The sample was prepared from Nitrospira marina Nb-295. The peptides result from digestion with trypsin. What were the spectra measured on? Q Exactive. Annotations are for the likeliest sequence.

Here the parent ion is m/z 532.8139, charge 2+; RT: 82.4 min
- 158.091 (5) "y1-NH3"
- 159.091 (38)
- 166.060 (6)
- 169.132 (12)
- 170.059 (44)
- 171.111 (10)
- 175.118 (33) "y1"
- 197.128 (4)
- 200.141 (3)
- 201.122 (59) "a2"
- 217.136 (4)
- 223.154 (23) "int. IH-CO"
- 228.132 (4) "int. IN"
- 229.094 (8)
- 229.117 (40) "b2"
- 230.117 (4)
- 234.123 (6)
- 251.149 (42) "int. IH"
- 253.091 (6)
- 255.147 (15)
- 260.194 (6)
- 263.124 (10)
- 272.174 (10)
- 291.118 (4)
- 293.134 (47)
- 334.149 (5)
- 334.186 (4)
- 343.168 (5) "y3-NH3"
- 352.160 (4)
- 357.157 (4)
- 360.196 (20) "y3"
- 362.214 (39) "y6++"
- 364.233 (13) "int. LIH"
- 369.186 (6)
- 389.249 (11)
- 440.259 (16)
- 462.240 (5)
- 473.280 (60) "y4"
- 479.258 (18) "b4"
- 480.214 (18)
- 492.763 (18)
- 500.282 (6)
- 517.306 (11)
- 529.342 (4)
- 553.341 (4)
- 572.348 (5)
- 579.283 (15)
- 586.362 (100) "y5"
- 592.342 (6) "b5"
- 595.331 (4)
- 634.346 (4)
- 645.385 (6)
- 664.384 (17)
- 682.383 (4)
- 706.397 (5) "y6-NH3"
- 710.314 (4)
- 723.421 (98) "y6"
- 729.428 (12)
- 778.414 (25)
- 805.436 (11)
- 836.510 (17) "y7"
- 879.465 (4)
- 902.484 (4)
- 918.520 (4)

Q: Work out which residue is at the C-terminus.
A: Arginine, symbol R.

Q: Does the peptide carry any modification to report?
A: No modification to report.

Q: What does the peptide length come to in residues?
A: 9 residues long.

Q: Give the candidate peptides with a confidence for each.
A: DLIHLINAR (confidence 99%)

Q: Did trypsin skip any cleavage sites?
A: No, none.

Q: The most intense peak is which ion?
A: That peak, m/z 586.362, is y5: the last 5 residues (LINAR), charge 1+.

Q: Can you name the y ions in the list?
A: y1, y3, y4, y5, y6 and y7.

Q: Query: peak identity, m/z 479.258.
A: m/z 479.258 is labelled b4, which refers to the first 4 residues (DLIH), charge 1+.